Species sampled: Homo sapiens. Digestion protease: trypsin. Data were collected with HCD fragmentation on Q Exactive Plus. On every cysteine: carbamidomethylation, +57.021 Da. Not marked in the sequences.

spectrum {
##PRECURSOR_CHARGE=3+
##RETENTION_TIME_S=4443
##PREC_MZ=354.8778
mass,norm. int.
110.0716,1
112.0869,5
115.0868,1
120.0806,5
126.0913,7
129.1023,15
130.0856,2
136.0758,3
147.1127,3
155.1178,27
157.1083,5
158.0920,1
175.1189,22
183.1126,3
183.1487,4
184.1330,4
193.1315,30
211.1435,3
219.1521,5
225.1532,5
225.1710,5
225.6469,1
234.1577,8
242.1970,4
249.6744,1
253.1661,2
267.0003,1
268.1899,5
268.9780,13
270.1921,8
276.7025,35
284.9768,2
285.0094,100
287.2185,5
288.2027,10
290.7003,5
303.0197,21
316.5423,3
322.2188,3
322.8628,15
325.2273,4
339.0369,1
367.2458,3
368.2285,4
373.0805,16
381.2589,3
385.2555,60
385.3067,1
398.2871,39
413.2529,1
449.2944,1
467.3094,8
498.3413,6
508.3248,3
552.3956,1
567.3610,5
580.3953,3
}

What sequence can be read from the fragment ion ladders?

For the precursor at m/z 354.8778 in charge state 3+, the neutral mass is 1061.612 Da.

y ions read from the C-terminal end; the starting point is water plus a proton (19.018):
y1 175.1189: +156.1011 = R
y2 288.2027: +113.0838 = L/I
y3 385.2555: +97.0528 = P
y4 498.3413: +113.0858 = L/I
Interval from the last y ion to the full peptide (MH+): 564.28 = an unresolved gap

b series, read from the N-terminus, starting from a proton (1.007):
b2 270.1921: +269.1848 = a gap, perhaps L/I + R
b3 398.2871: +128.0950 = K

Given the precursor mass, the b ion at 398.2871 and the y ion at 498.3413 break bonds that are 167.00 apart: S(+79.97)

Partial sequence: {269.1848}KS(+79.97)LPLR. L = Leu or Ile.

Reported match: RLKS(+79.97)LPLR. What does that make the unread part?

269.1848 = RL (calculated 269.185)
The whole peptide comes to 1061.611 Da, against 1061.612 measured.

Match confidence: 0.99
Annotated peaks: y1 +R 175.1189, y2 +L 288.2027, y3 +P 385.2555, y3^2 193.1315, y4 +L 498.3413, y4^2 249.6744, b2 +RL 270.1921, b3 +K 398.2871, y1-H2O 157.1083, y1-NH3 158.0920, y3-H2O 367.2458, y3-NH3 368.2285, y5-H3PO4 567.3610, b2-NH3 253.1661, b3-NH3 381.2589, b4-H3PO4 467.3094, b4-H3PO4^2 234.1577, b5-H3PO4 580.3953, b5-H3PO4^2 290.7003, a2 242.1970, p-H3PO4^3 322.2188, R-NH3 immonium 112.0869